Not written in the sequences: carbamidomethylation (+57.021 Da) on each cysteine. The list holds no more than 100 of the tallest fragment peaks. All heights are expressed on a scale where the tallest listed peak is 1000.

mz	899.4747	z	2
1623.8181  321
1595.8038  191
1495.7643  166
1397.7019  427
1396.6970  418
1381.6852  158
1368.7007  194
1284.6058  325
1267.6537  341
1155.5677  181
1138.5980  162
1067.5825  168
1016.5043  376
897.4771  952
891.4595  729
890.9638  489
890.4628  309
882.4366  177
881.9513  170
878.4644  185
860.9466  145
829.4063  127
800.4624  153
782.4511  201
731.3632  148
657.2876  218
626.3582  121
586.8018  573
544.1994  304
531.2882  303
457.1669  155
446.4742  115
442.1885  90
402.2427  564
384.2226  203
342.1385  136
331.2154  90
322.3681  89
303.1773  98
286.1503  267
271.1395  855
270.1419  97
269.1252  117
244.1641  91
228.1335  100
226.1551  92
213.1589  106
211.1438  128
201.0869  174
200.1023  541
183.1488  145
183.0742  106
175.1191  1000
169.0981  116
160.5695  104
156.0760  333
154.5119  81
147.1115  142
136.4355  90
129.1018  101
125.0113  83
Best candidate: AQALLERDGLAEEVQR
Probability correct: 99%
Elemental formula: C75H128N24O27; Calculated monoisotopic mass: 1796.9381 Da; Precursor mass error: -1.8 ppm; Bonds covered: 11 of 15; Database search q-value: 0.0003; Source protein: Alpha-internexin (Ina, P46660); Residues: 162-177; Stretches of unproven order: A1-Q2, L5-E6, G9-L10, A11-E12
Assigned peaks: 175.1191 y1, 303.1773 y2, 402.2427 y3, 531.2882 y4, 731.3632 y6, 1016.5043 y9, 586.8018 y10²⁺, 200.1023 b2, 271.1395 b3, 384.2226 b4, 626.3582 b6, 782.4511 b7, 897.4771 b8, 1067.5825 b10, 1267.6537 b12, 1396.6970 b13, 1495.7643 b14, 1623.8181 b15, 286.1503 y2-NH3, 1155.5677 y10-NH3, 1284.6058 y11-NH3, 1397.7019 y12-NH3, 183.0742 b2-NH3, 1368.7007 a13, 890.4628 parent-H2O²⁺, 890.9638 parent-NH3²⁺, 201.0869 internal AE, 228.1335 internal VQ, 891.4595 parent-NH3²⁺ 13C

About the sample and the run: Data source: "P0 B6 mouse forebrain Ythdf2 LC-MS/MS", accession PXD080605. This sample is of Mus musculus origin. Forebrain lysate co-immunoprecipitated with Ythdf2 antibody or IgG on Protein A/G Dynabeads; SDS-PAGE, in-gel reduction, alkylation and trypsin/Lys-C digestion; C18 cleanup; nanoLC (PepMap C18, 50 cm) on a Q Exactive Plus. Proteins were proteolysed with trypsin. Instrument: Q Exactive Plus; fragmentation: HCD.